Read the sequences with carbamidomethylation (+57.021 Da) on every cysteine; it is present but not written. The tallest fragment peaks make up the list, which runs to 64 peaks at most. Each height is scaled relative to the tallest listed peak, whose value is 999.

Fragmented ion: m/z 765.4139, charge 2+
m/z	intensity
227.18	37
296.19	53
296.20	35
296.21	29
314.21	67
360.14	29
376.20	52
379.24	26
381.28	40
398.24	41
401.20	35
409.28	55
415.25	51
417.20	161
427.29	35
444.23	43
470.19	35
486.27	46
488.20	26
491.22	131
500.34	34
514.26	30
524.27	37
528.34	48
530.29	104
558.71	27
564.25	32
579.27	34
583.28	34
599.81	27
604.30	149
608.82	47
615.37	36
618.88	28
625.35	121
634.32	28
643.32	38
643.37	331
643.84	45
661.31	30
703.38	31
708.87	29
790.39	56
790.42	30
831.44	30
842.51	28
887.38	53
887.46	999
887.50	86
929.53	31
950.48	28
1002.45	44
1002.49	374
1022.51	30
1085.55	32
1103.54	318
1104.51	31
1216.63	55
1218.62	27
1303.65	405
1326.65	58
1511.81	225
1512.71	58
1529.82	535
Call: LLSLTDPSVLDSNR
ID confidence: 99%
PTMs: none | Elemental formula: C65H112N18O24 | Calculated mass: 1528.8097 Da | Matched intensity: 71% | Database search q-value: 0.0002 | Measured neutral mass: 1528.813 Da
Fragment annotation: 376.20 = y3, 491.22 = y4, 604.30 = y5, 703.38 = y6, 790.42 = y7, 887.46 = y8, 444.23 = y8 2+, 1002.49 = y9, 1103.54 = y10, 1216.63 = y11, 608.82 = y11 2+, 1303.65 = y12, 708.87 = y13 2+, 314.21 = b3, 427.29 = b4, 528.34 = b5, 643.37 = b6, 599.81 = y11-H2O 2+, 643.32 = y12-H2O 2+, 296.20 = b3-H2O, 409.28 = b4-H2O, 625.35 = b6-H2O, 500.34 = a5, 615.37 = a6, 1529.82 = precursor, 417.20 = internal SLTD

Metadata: The peptides come from proteins digested with trypsin. Source instrument: timsTOF Pro.